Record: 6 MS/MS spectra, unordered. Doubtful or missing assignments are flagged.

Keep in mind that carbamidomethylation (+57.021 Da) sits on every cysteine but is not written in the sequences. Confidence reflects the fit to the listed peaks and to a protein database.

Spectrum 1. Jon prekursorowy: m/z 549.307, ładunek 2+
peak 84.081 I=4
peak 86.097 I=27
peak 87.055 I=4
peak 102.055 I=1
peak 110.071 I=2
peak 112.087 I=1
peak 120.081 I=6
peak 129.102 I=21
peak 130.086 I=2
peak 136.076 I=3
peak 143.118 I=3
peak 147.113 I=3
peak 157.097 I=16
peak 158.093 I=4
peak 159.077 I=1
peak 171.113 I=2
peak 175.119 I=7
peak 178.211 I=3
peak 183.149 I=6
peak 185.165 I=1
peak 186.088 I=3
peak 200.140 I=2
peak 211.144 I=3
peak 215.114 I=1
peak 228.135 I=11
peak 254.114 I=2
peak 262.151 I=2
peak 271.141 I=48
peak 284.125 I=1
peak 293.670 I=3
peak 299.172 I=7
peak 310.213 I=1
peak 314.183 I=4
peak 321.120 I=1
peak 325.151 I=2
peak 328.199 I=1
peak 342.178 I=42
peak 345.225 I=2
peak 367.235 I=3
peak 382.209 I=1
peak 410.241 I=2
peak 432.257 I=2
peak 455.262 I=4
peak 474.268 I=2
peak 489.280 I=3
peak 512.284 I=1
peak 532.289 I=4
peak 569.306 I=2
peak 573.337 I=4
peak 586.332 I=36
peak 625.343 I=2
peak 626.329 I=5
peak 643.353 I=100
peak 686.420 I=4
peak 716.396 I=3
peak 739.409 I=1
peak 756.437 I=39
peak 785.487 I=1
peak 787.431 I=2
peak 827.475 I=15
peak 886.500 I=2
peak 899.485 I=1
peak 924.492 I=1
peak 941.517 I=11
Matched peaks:
m/z 86.10: immonium L/I
m/z 112.09: immonium R-NH3
m/z 143.12: int(LG-CO)
m/z 158.09: y1-NH3
m/z 171.11: int(LG)
m/z 175.12: y1
m/z 228.14: int(GGL)
m/z 262.15: y2
m/z 293.67: y6 2+
m/z 432.26: y4
m/z 489.28: y5
m/z 569.31: y6-NH3
m/z 586.33: y6
m/z 625.34: y7-H2O
m/z 626.33: y7-NH3
m/z 643.35: y7
m/z 739.41: y8-NH3
m/z 756.44: y8
m/z 827.48: y9
m/z 924.49: y10-H2O
Potential peptides: {"(ac)-LN(deam)ALGPGGLSR": "85%"}

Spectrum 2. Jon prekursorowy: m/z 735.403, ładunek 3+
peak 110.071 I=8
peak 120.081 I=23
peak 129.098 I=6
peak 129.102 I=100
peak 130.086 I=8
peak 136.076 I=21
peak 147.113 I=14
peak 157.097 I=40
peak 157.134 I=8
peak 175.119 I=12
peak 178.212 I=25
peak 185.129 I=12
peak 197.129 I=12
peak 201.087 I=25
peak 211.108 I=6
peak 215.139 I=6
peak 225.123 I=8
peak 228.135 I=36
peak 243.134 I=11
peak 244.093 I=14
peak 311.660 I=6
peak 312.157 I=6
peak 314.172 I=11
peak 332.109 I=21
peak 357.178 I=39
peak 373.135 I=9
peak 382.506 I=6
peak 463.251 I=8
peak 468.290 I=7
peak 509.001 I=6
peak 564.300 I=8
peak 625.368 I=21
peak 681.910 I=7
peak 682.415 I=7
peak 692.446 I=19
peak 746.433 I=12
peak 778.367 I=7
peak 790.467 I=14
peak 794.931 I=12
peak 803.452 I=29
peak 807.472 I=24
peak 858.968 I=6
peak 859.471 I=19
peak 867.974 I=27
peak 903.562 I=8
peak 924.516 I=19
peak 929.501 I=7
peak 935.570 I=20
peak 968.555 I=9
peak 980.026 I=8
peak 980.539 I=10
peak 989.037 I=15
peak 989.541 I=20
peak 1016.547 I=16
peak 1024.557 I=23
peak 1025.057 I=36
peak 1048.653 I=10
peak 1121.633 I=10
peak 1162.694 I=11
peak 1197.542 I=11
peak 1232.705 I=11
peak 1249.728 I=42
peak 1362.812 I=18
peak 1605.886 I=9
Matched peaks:
m/z 129.10: y1-H2O
m/z 130.09: y1-NH3
m/z 136.08: immonium Y
m/z 147.11: y1
m/z 201.09: int(AE)
m/z 215.14: int(EL-CO)
m/z 225.12: int(EL-H2O)
m/z 228.14: int(NL)
m/z 243.13: int(EL)
m/z 244.09: int(EN)
m/z 314.17: int(AEL)
m/z 357.18: int(LEN)
m/z 373.14: int(ENE)
m/z 468.29: y7 2+
m/z 625.37: y10 2+
m/z 681.91: y11 2+
m/z 682.42: y11 2+ 13C
m/z 692.45: y5
m/z 746.43: y12 2+
m/z 803.45: y13 2+
m/z 807.47: y6
m/z 858.97: y14-H2O 2+
m/z 859.47: y14-H2O 2+ 13C
m/z 867.97: y14 2+
m/z 924.52: y15 2+
m/z 935.57: y7
m/z 980.03: y16-H2O 2+
m/z 980.54: y16-H2O 2+ 13C
m/z 989.04: y16 2+
m/z 989.54: y16 2+ 13C
m/z 1024.56: y17 2+
m/z 1025.06: y17 2+ 13C
m/z 1048.65: y8
m/z 1162.69: y9
m/z 1232.71: y10-NH3
m/z 1249.73: y10
m/z 1362.81: y11
m/z 1605.89: y13
Potential peptides: {"(ac)-IAELENEISNLKDLYLRK at M+1": "99%"}

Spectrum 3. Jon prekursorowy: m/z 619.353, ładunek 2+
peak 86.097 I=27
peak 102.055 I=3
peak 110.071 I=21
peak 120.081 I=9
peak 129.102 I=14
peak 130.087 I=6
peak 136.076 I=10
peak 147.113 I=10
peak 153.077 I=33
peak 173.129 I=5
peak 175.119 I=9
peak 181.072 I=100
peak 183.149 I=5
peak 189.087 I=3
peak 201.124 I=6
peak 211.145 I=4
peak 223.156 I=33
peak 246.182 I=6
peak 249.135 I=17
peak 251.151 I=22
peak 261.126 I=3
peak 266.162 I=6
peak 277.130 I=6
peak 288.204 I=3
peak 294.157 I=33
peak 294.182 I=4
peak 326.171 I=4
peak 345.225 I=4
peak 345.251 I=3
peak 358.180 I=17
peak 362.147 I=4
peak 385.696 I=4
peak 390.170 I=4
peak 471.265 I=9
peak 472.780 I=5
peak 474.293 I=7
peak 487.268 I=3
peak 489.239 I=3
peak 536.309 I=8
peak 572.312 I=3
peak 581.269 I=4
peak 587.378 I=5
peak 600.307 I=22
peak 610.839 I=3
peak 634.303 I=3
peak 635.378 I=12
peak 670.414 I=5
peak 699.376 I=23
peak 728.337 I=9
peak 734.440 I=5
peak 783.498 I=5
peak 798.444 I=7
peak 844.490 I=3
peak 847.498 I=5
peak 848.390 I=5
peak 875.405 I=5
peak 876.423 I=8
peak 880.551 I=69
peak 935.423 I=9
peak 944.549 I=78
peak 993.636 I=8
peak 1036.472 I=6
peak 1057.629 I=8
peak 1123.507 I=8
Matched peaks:
m/z 86.10: immonium L/I
m/z 102.06: immonium E
m/z 110.07: immonium H
m/z 129.10: y1-H2O
m/z 130.09: y1-NH3
m/z 147.11: y1
m/z 246.18: y2
m/z 345.25: y3
m/z 358.18: int(PIM(ox))
m/z 390.17: int(M(ox)IE)
m/z 471.27: int(IPIM(ox))
m/z 472.78: y8 2+
m/z 474.29: y4
m/z 487.27: b8-H2O 2+
m/z 489.24: int(M(ox)IEV)
m/z 587.38: y5
m/z 600.31: int(PIM(ox)IE)
m/z 670.41: y6-CH4SO
m/z 699.38: int(PIM(ox)IEV)
m/z 783.50: y7-CH4SO
m/z 847.50: y7
m/z 880.55: y8-CH4SO
m/z 944.55: y8
m/z 993.64: y9-CH4SO
m/z 1057.63: y9
Potential peptides: {"(ac)-HIPIM(ox)IEVVK at M+1": "99%"}

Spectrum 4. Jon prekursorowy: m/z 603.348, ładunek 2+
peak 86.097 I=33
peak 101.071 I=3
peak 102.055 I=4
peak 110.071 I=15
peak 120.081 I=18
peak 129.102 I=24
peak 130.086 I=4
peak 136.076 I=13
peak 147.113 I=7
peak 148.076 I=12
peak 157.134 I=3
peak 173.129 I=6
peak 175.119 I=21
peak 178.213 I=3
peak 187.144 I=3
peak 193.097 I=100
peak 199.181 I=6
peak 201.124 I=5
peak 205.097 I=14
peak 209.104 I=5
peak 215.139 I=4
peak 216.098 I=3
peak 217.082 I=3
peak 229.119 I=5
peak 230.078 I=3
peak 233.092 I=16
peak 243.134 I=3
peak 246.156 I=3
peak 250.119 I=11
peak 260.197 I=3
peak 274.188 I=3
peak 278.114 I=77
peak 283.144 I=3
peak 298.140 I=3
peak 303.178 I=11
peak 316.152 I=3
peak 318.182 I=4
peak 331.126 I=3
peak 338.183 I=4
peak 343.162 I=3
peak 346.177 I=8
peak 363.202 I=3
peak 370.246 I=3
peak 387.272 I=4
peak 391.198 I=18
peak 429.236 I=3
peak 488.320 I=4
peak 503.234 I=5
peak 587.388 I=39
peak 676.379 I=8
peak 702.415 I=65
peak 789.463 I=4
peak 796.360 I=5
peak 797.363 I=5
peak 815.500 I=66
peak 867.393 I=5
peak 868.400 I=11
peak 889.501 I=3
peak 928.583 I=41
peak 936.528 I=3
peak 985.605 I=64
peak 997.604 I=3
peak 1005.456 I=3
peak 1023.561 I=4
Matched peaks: -
Potential peptides: no peptide assigned

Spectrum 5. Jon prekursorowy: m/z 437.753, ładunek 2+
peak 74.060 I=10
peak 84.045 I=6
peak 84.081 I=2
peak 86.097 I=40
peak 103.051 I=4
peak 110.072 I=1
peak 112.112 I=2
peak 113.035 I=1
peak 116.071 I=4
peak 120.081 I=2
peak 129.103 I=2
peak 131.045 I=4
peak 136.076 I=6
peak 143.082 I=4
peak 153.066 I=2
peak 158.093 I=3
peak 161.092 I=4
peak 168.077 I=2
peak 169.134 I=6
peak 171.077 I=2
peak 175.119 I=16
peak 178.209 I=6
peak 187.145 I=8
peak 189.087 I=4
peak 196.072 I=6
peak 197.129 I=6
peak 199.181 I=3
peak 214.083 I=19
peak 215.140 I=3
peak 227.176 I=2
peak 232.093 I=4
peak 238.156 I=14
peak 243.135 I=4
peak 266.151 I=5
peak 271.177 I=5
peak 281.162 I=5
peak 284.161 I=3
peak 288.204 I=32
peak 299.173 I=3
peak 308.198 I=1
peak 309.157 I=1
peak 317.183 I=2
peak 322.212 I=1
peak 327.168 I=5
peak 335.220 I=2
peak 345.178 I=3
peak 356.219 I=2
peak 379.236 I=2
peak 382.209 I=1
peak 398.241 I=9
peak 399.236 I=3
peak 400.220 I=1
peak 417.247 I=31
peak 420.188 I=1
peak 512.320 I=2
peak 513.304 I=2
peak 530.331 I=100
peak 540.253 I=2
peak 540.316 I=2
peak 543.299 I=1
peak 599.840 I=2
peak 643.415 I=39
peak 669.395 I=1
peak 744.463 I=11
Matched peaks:
m/z 74.06: immonium T
m/z 84.05: immonium E-H2O
m/z 86.10: immonium L/I
m/z 158.09: y1-NH3
m/z 175.12: y1
m/z 187.15: int(TI-CO)
m/z 197.13: int(TI-H2O)
m/z 199.18: int(IL-CO)
m/z 215.14: int(TI)
m/z 227.18: int(IL)
m/z 243.14: int(LE)
m/z 271.18: y2-NH3
m/z 288.20: y2
m/z 322.21: y5 2+
m/z 356.22: int(ILE)
m/z 399.24: y3-H2O
m/z 400.22: y3-NH3
m/z 417.25: y3
m/z 512.32: y4-H2O
m/z 513.30: y4-NH3
m/z 530.33: y4
m/z 643.42: y5
m/z 744.46: y6
Potential peptides: {"(ac)-STILELR at M+1": "90%"}

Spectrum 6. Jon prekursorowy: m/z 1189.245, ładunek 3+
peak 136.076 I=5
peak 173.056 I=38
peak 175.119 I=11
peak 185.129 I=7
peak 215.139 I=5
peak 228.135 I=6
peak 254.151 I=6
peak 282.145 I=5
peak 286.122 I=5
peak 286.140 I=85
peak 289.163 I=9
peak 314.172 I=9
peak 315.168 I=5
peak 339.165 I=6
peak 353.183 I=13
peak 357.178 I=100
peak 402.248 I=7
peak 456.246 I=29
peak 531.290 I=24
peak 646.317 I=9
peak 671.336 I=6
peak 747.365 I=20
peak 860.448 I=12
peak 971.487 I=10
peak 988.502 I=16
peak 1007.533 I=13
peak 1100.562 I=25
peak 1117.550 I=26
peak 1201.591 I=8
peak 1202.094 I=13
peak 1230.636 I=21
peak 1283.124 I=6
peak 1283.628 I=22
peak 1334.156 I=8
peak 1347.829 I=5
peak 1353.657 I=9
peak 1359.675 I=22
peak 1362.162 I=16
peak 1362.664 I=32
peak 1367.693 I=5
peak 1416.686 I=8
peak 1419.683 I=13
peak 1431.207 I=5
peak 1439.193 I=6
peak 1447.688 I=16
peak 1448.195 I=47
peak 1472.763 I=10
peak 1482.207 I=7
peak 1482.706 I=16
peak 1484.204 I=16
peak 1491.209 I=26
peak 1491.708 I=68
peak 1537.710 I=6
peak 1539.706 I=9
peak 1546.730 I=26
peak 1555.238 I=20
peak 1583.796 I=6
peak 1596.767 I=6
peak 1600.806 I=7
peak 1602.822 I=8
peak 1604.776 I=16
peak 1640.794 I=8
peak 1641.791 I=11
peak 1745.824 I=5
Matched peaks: -
Potential peptides: not identified

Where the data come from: This one is from Borreliella burgdorferi.